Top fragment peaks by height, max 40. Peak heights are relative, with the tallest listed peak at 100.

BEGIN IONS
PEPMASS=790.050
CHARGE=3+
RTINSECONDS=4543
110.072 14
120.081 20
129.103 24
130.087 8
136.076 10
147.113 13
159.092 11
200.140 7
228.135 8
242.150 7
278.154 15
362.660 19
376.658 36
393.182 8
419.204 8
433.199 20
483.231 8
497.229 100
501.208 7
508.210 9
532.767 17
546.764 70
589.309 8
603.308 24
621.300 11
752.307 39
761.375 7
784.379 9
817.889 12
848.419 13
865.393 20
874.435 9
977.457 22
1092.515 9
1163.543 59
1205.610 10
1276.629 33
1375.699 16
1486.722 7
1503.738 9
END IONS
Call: NDRDNHIQVIWENILDDMK
Probability correct: 99%
Close rivals: -
Calculated mass: 2367.1277 Da
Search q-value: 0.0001
Source protein: Metalloendopeptidase (c6ast3, A0AB32TRG5)
Measured neutral mass: 2367.128 Da
Annotation: 110.072 (immonium H) | 129.103 (y1-H2O) | 130.087 (y1-NH3) | 147.113 (y1) | 159.092 (immonium W) | 200.140 (int(QV-CO)) | 228.135 (int(QV)) | 242.150 (int(IQ)) | 278.154 (y2) | 376.658 (b6(2+)) | 393.182 (y3) | 433.199 (b7(2+)) | 497.229 (b8(2+)) | 501.208 (b4) | 508.210 (y4) | 546.764 (b9(2+)) | 603.308 (b10(2+)) | 621.300 (y5) | 752.307 (b6) | 784.379 (p-NH3(3+)) | 817.889 (b13(2+)) | 848.419 (y7) | 865.393 (b7) | 874.435 (b14(2+)) | 977.457 (y8) | 1092.515 (b9) | 1163.543 (y9) | 1205.610 (b10) | 1276.629 (y10) | 1375.699 (y11) | 1486.722 (y12-NH3) | 1503.738 (y12)

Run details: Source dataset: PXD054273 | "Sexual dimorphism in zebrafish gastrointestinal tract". The material is from Danio rerio. GI tract homogenized in 1% SDS with sonication; proteins run ~2 cm into 12% SDS-PAGE, in-gel reduction, alkylation and trypsin digestion; peptides extracted with formic acid/acetonitrile; label-free LC-MS/MS on Q Exactive HF. Sample details: material: gastrointestinal tract. The protein sample was treated with trypsin for digestion. Acquisition details: instrument Q Exactive HF, fragmentation HCD.